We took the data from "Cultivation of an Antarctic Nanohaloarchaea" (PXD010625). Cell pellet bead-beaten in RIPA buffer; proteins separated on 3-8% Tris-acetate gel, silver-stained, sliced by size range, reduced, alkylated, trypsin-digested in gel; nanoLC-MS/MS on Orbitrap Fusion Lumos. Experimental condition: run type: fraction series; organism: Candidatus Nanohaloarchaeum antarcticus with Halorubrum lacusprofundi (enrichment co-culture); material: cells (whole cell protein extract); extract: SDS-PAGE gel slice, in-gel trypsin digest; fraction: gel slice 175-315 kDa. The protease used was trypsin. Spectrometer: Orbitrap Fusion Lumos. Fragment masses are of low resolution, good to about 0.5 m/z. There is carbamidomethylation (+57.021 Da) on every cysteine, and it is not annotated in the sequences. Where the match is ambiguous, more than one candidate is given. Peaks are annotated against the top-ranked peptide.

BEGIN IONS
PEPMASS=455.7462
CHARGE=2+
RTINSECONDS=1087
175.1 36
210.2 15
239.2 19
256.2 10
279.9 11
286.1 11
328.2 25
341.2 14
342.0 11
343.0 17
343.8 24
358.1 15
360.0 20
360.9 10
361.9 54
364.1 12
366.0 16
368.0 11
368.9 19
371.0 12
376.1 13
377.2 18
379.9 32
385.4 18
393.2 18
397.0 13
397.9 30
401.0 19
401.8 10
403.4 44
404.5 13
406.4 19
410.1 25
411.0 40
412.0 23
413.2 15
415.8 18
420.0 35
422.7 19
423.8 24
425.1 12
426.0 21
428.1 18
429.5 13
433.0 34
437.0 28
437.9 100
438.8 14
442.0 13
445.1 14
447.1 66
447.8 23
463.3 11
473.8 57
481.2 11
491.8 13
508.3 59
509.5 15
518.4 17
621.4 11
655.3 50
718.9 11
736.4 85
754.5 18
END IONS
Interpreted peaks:
175.1 y1
403.4 y3
518.4 y4
655.3 y5
328.2 y5^2+
406.4 y6^2+
256.2 b2
393.2 b3
508.3 b4
621.4 b5
736.4 b6
239.2 b2-17
447.1 precursor-18^2+
404.5 y3 M+1
Proposed sequence: VRHDIDR
Reliability: firm
Modified residues: none
Chemical formula: C37H63N15O12
Theoretical neutral mass: 909.4781 Da
Share of listed intensity explained: 31%
Bonds covered: 6 of 6
Neutral mass: 909.478 Da
Stretches of unproven order: none